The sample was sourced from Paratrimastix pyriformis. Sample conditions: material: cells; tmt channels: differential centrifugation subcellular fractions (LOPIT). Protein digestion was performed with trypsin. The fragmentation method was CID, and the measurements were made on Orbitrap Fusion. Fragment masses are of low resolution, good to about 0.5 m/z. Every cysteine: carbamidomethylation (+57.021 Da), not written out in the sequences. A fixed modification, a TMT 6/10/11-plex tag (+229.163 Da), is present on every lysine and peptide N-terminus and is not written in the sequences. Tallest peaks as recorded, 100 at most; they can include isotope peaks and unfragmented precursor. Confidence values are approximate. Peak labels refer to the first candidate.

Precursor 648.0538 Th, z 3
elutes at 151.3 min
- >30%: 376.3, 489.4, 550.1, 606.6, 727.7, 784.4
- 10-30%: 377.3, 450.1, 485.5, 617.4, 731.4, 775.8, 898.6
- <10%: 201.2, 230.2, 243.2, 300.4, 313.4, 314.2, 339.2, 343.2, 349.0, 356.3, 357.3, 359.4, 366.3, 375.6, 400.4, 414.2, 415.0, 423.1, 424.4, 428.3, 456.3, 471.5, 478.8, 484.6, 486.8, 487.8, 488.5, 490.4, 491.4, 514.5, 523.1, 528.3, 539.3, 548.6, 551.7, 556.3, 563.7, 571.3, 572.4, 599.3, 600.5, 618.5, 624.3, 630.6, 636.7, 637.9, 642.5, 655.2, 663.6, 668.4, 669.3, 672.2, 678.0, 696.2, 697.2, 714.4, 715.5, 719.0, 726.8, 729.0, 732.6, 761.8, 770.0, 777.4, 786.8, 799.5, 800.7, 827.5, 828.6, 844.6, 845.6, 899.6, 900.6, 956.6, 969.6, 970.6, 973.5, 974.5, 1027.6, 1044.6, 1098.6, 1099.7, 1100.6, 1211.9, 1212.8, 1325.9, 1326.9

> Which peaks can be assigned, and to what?
y1 at 376.3, y2 at 489.4, y3 at 617.4, y4 at 731.4, y4++ at 366.3, y5 at 844.6, y7++ at 523.1, b3 at 571.3, b5 at 799.5, b6 at 898.6, b6++ at 450.1, b7 at 969.6, b7++ at 485.5, b8 at 1098.6, b8++ at 550.1, b9++ at 606.6, b10++ at 663.6, b11++ at 727.7, b12++ at 784.4, y4-NH3 at 714.4, y5-NH3 at 827.5, y1 isotope at 377.3, y2 isotope at 490.4, b3 isotope at 572.4, y3 isotope at 618.5, y4-NH3 isotope at 715.5, y4 isotope at 732.6, y5-NH3 isotope at 828.6, y5 isotope at 845.6, b6 isotope at 899.6, b7 isotope at 970.6, b8 isotope at 1099.7

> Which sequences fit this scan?
LLDPMVAELNQLK
Est. probability: 0.99

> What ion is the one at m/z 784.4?
m/z 784.4 = b12++; the first 12 residues (LLDPMVAELNQL), charge 2+.

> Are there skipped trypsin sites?
No, none.